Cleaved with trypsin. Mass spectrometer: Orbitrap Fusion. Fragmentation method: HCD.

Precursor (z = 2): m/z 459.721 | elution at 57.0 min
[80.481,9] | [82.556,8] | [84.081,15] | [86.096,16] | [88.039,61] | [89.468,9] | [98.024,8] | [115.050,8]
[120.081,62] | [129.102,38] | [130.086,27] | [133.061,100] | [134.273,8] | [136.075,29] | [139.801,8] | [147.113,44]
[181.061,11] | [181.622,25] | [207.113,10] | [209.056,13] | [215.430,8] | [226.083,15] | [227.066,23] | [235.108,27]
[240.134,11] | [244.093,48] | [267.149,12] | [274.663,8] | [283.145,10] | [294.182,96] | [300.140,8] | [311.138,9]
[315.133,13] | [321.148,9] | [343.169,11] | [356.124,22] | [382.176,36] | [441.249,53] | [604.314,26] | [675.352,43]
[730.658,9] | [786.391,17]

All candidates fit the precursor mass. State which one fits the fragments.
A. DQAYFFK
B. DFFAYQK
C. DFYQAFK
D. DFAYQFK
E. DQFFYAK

It's A: DQAYFFK. Matched b and y ions per candidate: 7 for A, 1 for B, 2 for C, 2 for D and 3 for E.

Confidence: almost certain, 99%
Fragment ions: y2 = 294.182, imm F = 120.081, a1 = 88.039, y3 = 441.249, b2 = 244.093, y1 = 147.113, y5 = 675.352, y1-H2O = 129.102, internal AYF = 382.176, imm Y = 136.075, internal AY = 235.108, y1-NH3 = 130.086, y4 = 604.314, b2-NH3 = 227.066, y6-NH3 = 786.391, b2-H2O = 226.083, imm K-NH3 = 84.081, b3 = 315.133, internal YF-CO = 283.145, internal AY-CO = 207.113, internal YF = 311.138